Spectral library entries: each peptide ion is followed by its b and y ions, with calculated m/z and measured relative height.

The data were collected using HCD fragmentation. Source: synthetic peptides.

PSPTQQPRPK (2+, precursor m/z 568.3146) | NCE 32
147.113	1	y1
185.092	19	b2
244.166	5	y2
282.145	1	b3
377.222	3	y6²⁺
400.267	2	y3
427.746	3	y7²⁺
476.272	100	y8²⁺
497.319	24	y4
519.788	24	y9²⁺
625.378	8	y5
639.310	3	b6
753.437	13	y6
854.484	11	y7
951.537	39	y8
1038.569	9	y9

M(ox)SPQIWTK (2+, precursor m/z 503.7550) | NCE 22
147.113	6	y1
235.075	56	b2
248.160	8	y2
386.721	23	y6²⁺
434.240	12	y3
460.186	3	b4
547.324	5	y4
573.270	4	b5
675.382	3	y5
759.349	3	b6
772.435	100	y6
859.467	9	y7

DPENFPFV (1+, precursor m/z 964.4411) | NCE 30
213.087	10	b2
265.155	23	y2
342.130	39	b3
362.207	65	y3
456.173	100	b4
509.276	25	y4
603.241	82	b5

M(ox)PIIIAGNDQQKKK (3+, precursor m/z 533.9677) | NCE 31
147.113	38	y1
245.095	21	b2
275.208	9	y2
330.214	6	y5²⁺
358.180	32	b3
387.727	6	y6²⁺
403.303	6	y3
444.749	4	y7²⁺
471.264	14	b4
473.259	24	y8²⁺
508.778	92	y9²⁺
531.361	6	y4
565.320	100	y10²⁺
584.348	11	b5
621.862	91	y11²⁺
659.420	6	y5
678.404	51	y12²⁺
726.930	69	y13²⁺
774.447	4	y6
888.490	2	y7
945.511	11	y8
1016.548	18	y9
1129.632	8	y10
1242.716	3	y11

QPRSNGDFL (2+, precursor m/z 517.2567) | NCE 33
132.102	32	y1
279.170	25	y2
378.175	2	b7²⁺
451.709	16	b8²⁺
469.252	1	b4
583.295	1	b5
640.316	5	b6
755.343	100	b7
808.395	2	y7
902.411	15	b8
905.448	5	y8

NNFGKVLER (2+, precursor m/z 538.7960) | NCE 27
175.119	31	y1
229.093	100	b2
304.162	15	y2
322.708	2	y5²⁺
351.219	4	y6²⁺
376.162	33	b3
417.246	39	y3
424.753	51	y7²⁺
433.183	8	b4
481.775	64	y8²⁺
516.314	80	y4
561.278	2	b5
644.409	12	y5
660.346	5	b6
701.430	70	y6
773.430	2	b7
848.499	44	y7
902.473	3	b8
962.542	2	y8

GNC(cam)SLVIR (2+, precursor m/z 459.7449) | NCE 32
172.072	34	b2
175.119	35	y1
250.681	2	y4²⁺
288.203	40	y2
332.102	12	b3
374.213	13	y6²⁺
387.271	67	y3
500.355	72	y4
587.388	100	y5
747.418	78	y6

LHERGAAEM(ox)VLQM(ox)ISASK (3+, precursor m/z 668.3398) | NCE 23
251.150	12	b2
392.214	12	y4
447.242	12	y8²⁺
506.237	88	b9²⁺
555.772	100	b10²⁺
612.314	38	b11²⁺
652.333	25	y6
676.343	25	b12²⁺
749.861	12	b13²⁺
780.392	50	y7
806.403	12	b14²⁺
876.935	25	y16²⁺
893.476	38	y8
992.544	12	y9

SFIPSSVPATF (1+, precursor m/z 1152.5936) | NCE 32
166.086	3	y1
235.108	19	b2
267.134	33	y2
338.171	4	y3
348.192	13	b3
435.224	100	y4
445.245	4	b4
532.277	2	b5
534.292	8	y5
619.309	6	b6
718.377	11	b7
805.409	22	y8
918.493	1	y9

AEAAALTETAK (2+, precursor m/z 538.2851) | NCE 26
147.113	1	y1
201.087	80	b2
218.150	2	y2
272.124	45	b3
319.198	4	y3
343.161	20	b4
367.208	2	y7²⁺
402.727	2	y8²⁺
414.198	10	b5
438.245	6	y9²⁺
448.240	8	y4
502.767	2	y10²⁺
527.282	5	b6
549.288	31	y5
628.330	1	b7
662.372	44	y6
733.409	67	y7
804.446	49	y8
875.483	100	y9
1004.526	2	y10

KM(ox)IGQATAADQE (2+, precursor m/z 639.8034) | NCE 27
148.060	24	y1
276.119	49	y2
323.173	2	b6²⁺
373.697	11	b7²⁺
389.222	31	b3
391.146	43	y3
409.215	22	b8²⁺
444.734	25	b9²⁺
446.243	6	b4
462.183	19	y4
533.220	21	y5
566.277	22	b11²⁺
574.302	33	b5
634.268	17	y6
645.339	52	b6
705.305	11	y7
746.387	57	b7
817.424	75	b8
833.364	2	y8
888.461	100	b9
890.385	5	y9
1003.469	73	y10
1131.546	12	b11

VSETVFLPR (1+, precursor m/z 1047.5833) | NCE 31
175.119	42	y1
272.172	100	y2
417.198	45	b4
516.266	37	b5
532.324	22	y4
663.335	24	b6
732.440	99	y6
776.419	21	b7